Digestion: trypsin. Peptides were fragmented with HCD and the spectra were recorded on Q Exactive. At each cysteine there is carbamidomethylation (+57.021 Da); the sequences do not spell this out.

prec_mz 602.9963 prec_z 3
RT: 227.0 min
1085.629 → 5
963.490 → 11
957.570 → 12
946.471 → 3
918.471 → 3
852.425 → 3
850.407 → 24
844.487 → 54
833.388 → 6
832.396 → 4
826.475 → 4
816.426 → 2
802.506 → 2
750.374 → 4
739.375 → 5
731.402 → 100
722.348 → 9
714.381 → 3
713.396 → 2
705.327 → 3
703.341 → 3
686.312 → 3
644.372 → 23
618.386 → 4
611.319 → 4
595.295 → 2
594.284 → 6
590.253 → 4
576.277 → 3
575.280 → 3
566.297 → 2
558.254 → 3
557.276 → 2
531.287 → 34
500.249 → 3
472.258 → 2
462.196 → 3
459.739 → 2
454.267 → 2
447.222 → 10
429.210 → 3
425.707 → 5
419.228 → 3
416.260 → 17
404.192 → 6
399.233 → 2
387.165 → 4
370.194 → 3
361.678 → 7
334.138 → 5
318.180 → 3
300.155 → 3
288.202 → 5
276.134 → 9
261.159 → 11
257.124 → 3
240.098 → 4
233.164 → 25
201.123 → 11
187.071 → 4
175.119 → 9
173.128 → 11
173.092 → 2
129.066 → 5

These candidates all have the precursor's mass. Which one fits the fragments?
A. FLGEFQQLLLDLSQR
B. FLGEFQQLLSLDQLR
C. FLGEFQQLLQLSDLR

It's B: FLGEFQQLLSLDQLR. Matching the b and y ions to the spectrum gives 12 for A, 15 for B and 13 for C.

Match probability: 99%
What each peak is: 175.119 y1; 288.202 y2; 416.260 y3; 531.287 y4; 644.372 y5; 731.402 y6; 844.487 y7; 957.570 y8; 1085.629 y9; 261.159 b2; 318.180 b3; 447.222 b4; 722.348 b6; 850.407 b7; 963.490 b8; 399.233 y3-17; 713.396 y6-18; 714.381 y6-17; 826.475 y7-18; 429.210 b4-18; 576.277 b5-18; 705.327 b6-17; 832.396 b7-18; 833.388 b7-17; 946.471 b8-17; 233.164 a2; 419.228 a4; 173.128 int. LS-28; 187.071 int. GE; 201.123 int. LS; 257.124 int. QQ; 276.134 int. FQ; 300.155 int. LGE; 334.138 int. GEF; 404.192 int. FQQ; 462.196 int. GEFQ